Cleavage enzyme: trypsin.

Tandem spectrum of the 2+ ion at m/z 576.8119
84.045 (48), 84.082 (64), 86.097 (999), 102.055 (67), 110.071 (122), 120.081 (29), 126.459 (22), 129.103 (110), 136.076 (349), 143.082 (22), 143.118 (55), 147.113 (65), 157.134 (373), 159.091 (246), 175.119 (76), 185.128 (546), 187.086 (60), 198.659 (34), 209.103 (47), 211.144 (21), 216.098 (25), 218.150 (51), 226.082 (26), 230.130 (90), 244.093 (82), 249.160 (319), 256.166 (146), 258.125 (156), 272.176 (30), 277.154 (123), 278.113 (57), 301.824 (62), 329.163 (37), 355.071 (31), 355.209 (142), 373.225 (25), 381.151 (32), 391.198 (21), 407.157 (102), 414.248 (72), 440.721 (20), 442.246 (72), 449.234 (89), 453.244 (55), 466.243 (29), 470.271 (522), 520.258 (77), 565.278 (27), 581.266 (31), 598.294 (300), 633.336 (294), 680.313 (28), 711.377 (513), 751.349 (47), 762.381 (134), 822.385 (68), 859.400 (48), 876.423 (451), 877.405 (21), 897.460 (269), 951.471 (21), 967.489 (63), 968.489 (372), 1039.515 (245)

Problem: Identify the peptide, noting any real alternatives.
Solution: IAAWINEHAK
Certainty: secure

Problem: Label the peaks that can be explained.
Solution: 84.045 -> Imm-E-H2O, 84.082 -> Imm-K-NH3, 86.097 -> Imm-L/I, 102.055 -> Imm-E, 110.071 -> Imm-H, 129.103 -> y1-H2O, 143.082 -> internal-AA, 147.113 -> y1, 157.134 -> a2, 159.091 -> Imm-W, 185.128 -> b2, 209.103 -> internal-HA, 216.098 -> internal-NE-CO, 218.150 -> y2, 226.082 -> internal-NE-H2O, 230.130 -> internal-AW-CO, 244.093 -> internal-NE, 256.166 -> b3, 258.125 -> internal-AW, 329.163 -> internal-AAW, 355.209 -> y3, 381.151 -> internal-NEH, 414.248 -> a4, 440.721 -> y7-NH3++, 442.246 -> b4, 449.234 -> y7++, 466.243 -> y4-H2O, 581.266 -> y5-NH3, 598.294 -> y5, 711.377 -> y6, 897.460 -> y7, 951.471 -> y8-NH3, 968.489 -> y8

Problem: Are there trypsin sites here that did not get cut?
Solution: None present.

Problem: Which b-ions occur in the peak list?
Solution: b2, b3 and b4.

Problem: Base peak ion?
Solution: Ion: Imm-L/I. m/z: 86.097. Corresponds to the immonium ion of leucine or isoleucine.

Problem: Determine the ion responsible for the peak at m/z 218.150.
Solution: That peak, m/z 218.150, is y2: the last 2 residues (AK), charge 1+.